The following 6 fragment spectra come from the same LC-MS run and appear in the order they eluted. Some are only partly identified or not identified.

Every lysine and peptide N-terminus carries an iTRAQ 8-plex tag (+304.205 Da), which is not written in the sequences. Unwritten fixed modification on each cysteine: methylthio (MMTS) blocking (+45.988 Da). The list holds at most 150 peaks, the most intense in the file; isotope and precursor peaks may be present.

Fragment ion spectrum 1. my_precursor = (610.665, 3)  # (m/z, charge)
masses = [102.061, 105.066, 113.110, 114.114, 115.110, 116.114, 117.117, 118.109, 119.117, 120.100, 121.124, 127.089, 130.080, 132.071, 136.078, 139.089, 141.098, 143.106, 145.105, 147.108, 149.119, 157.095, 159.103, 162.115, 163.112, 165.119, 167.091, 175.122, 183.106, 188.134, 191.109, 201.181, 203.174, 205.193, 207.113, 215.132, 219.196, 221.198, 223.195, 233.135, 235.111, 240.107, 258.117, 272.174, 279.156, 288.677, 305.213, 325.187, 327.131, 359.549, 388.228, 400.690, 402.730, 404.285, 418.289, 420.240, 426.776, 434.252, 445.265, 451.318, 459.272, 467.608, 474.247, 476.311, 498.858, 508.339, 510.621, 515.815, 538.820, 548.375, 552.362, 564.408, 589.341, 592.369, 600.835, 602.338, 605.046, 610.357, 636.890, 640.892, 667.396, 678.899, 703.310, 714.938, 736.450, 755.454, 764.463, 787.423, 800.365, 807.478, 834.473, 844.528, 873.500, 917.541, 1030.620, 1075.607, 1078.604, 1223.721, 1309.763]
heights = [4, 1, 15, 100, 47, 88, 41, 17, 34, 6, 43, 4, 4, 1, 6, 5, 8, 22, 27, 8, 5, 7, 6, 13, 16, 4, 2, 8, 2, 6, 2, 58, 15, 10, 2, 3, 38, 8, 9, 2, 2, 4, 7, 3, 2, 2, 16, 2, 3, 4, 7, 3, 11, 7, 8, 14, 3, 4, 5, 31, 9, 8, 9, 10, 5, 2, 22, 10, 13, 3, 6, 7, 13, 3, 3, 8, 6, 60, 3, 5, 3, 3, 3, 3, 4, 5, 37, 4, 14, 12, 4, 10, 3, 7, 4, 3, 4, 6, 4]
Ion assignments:
114.114: tag reporter
116.114: tag reporter
115.110: tag reporter
117.117: tag reporter
119.117: tag reporter
118.109: tag reporter
305.213: cleaved tag
113.110: tag reporter
420.240: b1
800.365: y7
402.730: b4^2
515.815: b6^2
474.247: y4
459.272: b5^2
175.122: y1
917.541: b5
1223.721: b8-18
1030.620: b6
787.423: b4-17
400.690: y7^2
703.310: y6
288.677: b2^2
Putative peptide: DRVEIIPNDQGNR, 70%

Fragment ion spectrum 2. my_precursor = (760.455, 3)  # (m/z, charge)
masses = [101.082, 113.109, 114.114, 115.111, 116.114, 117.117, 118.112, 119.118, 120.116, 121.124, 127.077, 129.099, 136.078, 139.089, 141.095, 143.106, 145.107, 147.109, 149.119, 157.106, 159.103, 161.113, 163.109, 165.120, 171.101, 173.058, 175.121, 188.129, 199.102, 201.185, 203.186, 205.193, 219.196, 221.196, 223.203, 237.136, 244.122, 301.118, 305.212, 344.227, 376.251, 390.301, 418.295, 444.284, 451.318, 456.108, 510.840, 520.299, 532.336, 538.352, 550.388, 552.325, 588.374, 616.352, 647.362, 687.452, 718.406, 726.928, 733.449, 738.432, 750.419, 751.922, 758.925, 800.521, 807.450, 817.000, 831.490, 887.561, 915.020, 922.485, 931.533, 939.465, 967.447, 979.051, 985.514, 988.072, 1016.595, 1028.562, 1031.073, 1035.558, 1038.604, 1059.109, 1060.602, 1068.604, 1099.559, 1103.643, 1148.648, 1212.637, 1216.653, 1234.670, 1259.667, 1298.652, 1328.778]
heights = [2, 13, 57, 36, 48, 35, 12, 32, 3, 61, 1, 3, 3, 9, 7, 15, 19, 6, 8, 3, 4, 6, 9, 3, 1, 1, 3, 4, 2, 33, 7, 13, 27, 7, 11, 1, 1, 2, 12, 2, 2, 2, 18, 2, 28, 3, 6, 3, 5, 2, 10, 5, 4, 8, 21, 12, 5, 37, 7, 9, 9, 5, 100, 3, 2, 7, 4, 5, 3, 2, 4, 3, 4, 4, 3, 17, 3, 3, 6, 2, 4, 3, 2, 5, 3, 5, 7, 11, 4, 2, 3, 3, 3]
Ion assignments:
114.114: tag reporter
116.114: tag reporter
115.111: tag reporter
117.117: tag reporter
119.118: tag reporter
451.318: y1
647.362: b3
418.295: b1
113.109: tag reporter
118.112: tag reporter
305.212: cleaved tag
817.000: y9^2
510.840: y3^2
718.406: b4
532.336: b2
588.374: y2
831.490: b5
931.533: y11^2
120.116: tag reporter
1259.667: b9
915.020: b11^2
390.301: a1
Putative peptide: LNN[+0.9840]AILAEDKHK, 99%
Formula: C80[13C]21H171N26[15N]3O29

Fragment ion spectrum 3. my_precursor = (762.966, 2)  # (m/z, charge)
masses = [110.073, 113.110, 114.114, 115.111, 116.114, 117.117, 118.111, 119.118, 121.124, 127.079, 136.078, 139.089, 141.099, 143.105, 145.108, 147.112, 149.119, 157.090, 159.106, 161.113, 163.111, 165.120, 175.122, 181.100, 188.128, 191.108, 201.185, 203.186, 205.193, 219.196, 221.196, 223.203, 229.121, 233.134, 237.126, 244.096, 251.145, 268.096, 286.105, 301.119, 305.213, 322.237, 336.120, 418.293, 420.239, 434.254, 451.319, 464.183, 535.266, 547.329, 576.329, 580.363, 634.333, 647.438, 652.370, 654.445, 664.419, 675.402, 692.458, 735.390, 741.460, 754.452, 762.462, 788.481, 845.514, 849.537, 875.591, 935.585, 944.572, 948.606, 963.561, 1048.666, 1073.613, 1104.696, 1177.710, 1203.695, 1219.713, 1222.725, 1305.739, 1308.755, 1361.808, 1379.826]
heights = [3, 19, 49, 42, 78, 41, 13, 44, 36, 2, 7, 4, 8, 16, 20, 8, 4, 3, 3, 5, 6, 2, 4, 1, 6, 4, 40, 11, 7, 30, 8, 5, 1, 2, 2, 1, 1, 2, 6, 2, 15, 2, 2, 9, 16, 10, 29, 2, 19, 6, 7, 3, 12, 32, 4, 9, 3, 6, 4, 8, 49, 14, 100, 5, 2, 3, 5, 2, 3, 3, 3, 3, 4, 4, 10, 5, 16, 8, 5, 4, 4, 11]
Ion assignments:
116.114: tag reporter
114.114: tag reporter
119.118: tag reporter
115.111: tag reporter
117.117: tag reporter
451.319: y1
113.110: tag reporter
420.239: b1
305.213: cleaved tag
118.111: tag reporter
576.329: b3
675.402: b4
788.481: b5
1073.613: b8
1104.696: y8
849.537: y5
944.572: b7
580.363: y2
948.606: y6
845.514: b6
Putative peptide: DGVVLGVEK with an M+1 precursor, 85%
Formula: C54[13C]14H118N16[15N]2O20

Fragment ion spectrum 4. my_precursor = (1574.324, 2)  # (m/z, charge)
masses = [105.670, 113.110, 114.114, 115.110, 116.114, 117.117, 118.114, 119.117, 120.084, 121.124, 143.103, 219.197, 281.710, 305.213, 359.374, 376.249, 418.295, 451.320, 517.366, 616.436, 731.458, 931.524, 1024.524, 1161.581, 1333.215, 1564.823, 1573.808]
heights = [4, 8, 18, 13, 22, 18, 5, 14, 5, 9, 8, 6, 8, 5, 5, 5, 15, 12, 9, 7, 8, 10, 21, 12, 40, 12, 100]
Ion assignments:
116.114: tag reporter
1024.524: y6
114.114: tag reporter
117.117: tag reporter
418.295: b1
119.117: tag reporter
115.110: tag reporter
451.320: y1
1161.581: y7
1564.823: prec-18^2
931.524: b6
517.366: b2
731.458: b4
113.110: tag reporter
616.436: b3
118.114: tag reporter
305.213: cleaved tag
Putative peptide: LVVDEAINDDNSVIALHPDTMEK with an M+1 precursor, 40%; alternatively LVVDEAINDDN[+0.9840]SVIALHPDTMEK, 25%; alternatively LVVDEAIN[+0.9840]DDNSVIALHPDTMEK, 20%
The extra dalton could be deamidation or an isotope peak.

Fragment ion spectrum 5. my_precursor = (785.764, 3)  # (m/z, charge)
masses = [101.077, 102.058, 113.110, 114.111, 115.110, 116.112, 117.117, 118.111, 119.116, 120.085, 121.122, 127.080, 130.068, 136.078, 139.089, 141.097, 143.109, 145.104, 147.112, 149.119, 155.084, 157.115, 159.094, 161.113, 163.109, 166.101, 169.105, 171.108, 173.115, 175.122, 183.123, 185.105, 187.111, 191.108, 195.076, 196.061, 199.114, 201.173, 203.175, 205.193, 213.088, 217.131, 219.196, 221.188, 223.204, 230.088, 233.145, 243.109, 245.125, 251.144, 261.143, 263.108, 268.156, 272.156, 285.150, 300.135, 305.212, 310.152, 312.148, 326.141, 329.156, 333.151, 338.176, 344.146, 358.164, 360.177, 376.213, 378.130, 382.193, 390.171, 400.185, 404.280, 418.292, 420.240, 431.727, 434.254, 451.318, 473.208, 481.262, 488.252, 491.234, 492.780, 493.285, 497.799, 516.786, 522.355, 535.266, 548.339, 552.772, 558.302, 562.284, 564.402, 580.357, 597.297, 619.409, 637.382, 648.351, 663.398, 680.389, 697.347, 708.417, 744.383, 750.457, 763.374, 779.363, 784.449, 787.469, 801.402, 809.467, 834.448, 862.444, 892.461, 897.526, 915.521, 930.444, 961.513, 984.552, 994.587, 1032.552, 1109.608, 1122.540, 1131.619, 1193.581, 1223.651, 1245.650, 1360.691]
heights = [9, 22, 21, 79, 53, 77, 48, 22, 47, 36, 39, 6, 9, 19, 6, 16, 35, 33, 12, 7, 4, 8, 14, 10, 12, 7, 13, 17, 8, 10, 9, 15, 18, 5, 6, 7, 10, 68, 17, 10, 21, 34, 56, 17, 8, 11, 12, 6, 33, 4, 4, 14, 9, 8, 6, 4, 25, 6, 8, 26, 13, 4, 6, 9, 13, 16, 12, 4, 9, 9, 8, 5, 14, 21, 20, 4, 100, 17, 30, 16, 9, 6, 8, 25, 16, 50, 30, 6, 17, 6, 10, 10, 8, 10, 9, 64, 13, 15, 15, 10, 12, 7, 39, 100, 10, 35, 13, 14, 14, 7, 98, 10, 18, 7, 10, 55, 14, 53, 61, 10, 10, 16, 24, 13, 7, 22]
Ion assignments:
763.374: b4
451.318: y1
862.444: b5
114.111: tag reporter
116.112: tag reporter
637.382: y3
1032.552: b7
961.513: b6
994.587: y6
115.110: tag reporter
522.355: y2
117.117: tag reporter
119.116: tag reporter
121.122: tag reporter
750.457: y4
535.266: b2
497.799: y6^2
305.212: cleaved tag
118.111: tag reporter
1360.691: b10
213.088: int. DP
420.240: b1
113.110: tag reporter
897.526: y5
1131.619: b8
1223.651: y8
648.351: b3
1109.608: y7
344.146: int. DID
400.185: int. AVND
1245.650: b9
834.448: a5
Putative peptide: DDIDVVAVNDPFIDAK with an M+1 precursor, 99%
Formula: C91[13C]14H168N24[15N]2O34

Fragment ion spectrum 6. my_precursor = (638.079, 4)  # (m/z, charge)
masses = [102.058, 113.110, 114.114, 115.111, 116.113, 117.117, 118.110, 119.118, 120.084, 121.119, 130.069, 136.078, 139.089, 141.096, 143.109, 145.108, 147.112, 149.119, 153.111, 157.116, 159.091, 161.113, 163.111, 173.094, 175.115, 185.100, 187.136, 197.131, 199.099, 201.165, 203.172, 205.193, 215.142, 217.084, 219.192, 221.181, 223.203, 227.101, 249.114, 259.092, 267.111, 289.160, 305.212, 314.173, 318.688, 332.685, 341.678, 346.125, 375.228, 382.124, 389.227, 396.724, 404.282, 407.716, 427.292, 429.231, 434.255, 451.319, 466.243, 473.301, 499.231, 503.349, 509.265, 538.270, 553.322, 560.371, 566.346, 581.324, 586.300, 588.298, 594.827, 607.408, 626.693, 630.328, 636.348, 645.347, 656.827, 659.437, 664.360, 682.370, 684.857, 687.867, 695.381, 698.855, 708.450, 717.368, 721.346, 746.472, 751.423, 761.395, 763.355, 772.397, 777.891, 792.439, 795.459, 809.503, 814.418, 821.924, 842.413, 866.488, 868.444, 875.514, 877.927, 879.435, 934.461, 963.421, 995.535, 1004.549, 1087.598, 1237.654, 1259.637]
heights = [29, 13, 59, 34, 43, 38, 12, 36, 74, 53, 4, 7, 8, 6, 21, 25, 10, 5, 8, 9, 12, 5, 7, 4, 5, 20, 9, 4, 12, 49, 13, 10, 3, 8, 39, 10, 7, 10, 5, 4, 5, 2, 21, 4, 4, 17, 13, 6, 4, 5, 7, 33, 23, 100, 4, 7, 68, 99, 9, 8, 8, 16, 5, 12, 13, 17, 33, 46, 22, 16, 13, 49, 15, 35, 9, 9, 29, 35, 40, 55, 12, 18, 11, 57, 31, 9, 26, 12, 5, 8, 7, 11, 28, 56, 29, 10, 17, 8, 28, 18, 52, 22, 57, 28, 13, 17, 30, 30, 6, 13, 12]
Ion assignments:
407.716: y4^2
451.319: y1
434.255: b1
114.114: tag reporter
877.927: y12^2
682.370: b3
121.119: tag reporter
868.444: b12^2
581.324: b2
116.113: tag reporter
664.360: b3-18
117.117: tag reporter
119.118: tag reporter
115.111: tag reporter
566.346: y2
995.535: b6
656.827: y8^2
795.459: b4
842.413: y11^2
777.891: y10^2
721.346: y9^2
305.212: cleaved tag
866.488: b5
687.867: b9^2
814.418: y4
588.298: y7^2
934.461: y13^2
1237.654: b8
113.110: tag reporter
553.322: a2
118.110: tag reporter
717.368: y3
499.231: int. HFVD
761.395: b10^2
267.111: int. EH
314.173: int. LAE
Putative peptide: EFTLAEIEHFVDPEDK with a sodium ion in place of a proton (+21.982 Da) (unlocalised), 90%

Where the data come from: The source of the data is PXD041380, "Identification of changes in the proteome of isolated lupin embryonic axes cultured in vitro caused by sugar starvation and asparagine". The study's record names Lupinus albus and Lupinus mutabilis. The sample: material: embryonic axes; time: 96 h in vitro culture; medium: Heller medium. Proteolytic enzyme: trypsin. Acquired on Q Exactive.